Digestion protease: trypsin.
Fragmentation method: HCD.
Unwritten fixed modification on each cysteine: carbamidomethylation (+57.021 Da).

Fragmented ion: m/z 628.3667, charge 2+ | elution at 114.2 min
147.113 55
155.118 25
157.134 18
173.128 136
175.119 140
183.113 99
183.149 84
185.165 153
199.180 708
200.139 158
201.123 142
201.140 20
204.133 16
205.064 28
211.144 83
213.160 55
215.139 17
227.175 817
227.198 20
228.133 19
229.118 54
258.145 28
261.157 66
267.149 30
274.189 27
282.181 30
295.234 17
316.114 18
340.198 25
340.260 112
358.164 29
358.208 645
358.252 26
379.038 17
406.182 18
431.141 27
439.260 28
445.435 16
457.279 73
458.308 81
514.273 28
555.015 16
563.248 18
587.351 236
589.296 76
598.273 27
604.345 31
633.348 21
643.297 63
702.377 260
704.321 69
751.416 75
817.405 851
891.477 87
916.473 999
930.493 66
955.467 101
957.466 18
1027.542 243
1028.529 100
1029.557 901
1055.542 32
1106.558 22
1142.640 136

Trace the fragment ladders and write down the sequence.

Neutral precursor mass: 1254.719 Da, from m/z 628.3667 at charge 2+.

y-ion ladder, read starting at the C-terminus, from H2O plus a proton (19.018):
y1 175.119: +156.101 = R
y2 274.189: +99.070 = V
y4 458.308: +184.119 = possibly A + L/I
y5 587.351: +129.043 = E
y6 702.377: +115.026 = D
y7 817.405: +115.028 = D
y8 916.473: +99.068 = V
y9 1029.557: +113.084 = L/I
y10 1142.640: +113.083 = L/I
From the last y ion up to MH+: 113.09 = L/I

For the b series, read from the N-terminus and start from a proton (1.007):
b2 227.175: +226.168 = possibly L/I + L/I
b3 340.260: +113.085 = L/I

So far the sequence reads LLLVDDE<gap 184.119>VR, with masses in place of the unread parts. Read L as L or I.

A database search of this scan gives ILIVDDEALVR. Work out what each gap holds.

AL accounts for the 184.119 gap (calc. 184.121).
Calculated mass 1254.718 Da; observed 1254.719 Da.

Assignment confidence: 99%
Fragment assignments: 175.12 is y1 | 185.17 is IV-CO internal | 199.18 is a2 | 213.16 is IV internal | 227.18 is b2 | 274.19 is y2 | 316.11 is DEA internal | 340.26 is b3 | 431.14 is DDEA internal | 458.31 is y4 | 587.35 is y5 | 702.38 is y6 | 817.41 is y7 | 916.47 is y8 | 1029.56 is y9 | 1142.64 is y10